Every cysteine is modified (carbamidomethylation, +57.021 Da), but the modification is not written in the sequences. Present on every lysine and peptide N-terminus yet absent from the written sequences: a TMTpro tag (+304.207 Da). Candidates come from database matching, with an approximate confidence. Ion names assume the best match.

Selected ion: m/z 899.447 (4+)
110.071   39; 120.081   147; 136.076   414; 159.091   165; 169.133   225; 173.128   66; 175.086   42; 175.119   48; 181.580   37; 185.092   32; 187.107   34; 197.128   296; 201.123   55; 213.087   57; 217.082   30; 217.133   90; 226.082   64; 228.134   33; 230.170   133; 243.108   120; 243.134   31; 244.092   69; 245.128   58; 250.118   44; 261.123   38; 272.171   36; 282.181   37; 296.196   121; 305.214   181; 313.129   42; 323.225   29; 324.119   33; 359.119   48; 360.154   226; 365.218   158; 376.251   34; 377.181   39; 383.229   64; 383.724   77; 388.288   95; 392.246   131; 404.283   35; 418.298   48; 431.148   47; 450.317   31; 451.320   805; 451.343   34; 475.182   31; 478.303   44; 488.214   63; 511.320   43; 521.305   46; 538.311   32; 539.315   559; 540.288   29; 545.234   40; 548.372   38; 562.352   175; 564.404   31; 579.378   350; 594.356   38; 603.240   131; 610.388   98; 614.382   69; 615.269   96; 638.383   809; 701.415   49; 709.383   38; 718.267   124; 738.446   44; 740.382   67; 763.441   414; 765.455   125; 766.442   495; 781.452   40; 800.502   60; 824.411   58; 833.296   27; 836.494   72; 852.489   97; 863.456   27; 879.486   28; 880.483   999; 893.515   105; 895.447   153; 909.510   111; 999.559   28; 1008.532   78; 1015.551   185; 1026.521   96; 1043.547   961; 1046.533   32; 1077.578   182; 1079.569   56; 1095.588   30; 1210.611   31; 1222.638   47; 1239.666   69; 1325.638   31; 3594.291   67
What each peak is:
y1	451.320
y2	579.378
y3	765.455
y3²⁺	383.229
y4	836.494
y5	893.515
y6	1095.588
y7	1210.611
y8	1325.638
b1	392.246
b2	539.315
b3	638.383
b4	766.442
b5	880.483
b6	1043.547
b8	1239.666
y2-NH3	562.352
b2-H2O	521.305
b5-NH3	863.456
b6-NH3	1026.521
b8-NH3	1222.638
a2	511.320
a3	610.388
a4	738.446
a5	852.489
a6	1015.551
int. PV-CO	169.133
int. SI-CO	173.128
int. DP-CO	185.092
int. VS	187.107
int. PV	197.128
int. SI	201.123
int. DP	213.087
int. PF-CO	217.133
int. VQ	228.134
int. QN	243.108
int. IE	243.134
int. DQ	244.092
int. PF	245.128
int. YP	261.123
int. PVV	296.196
int. DQD	359.119
int. DPF	360.154
int. DPFD	475.182
int. PFDQ	488.214
int. PFDQD	603.240
int. PFDQDD	718.267
imm(F)	120.081
imm(Y)	136.076
imm(W)	159.091
whole tag	305.214
Putative peptide: SFVQNYPVVSIEDPFDQDDW[Oxidation]GAWQK
Estimated confidence: likely
Also possible: none in contention
Neutral mass: 3593.759 Da

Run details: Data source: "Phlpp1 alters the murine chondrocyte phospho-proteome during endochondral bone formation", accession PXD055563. Source organism: Mus musculus. Digestion of the proteins employed trypsin. The data come from Orbitrap Fusion Lumos.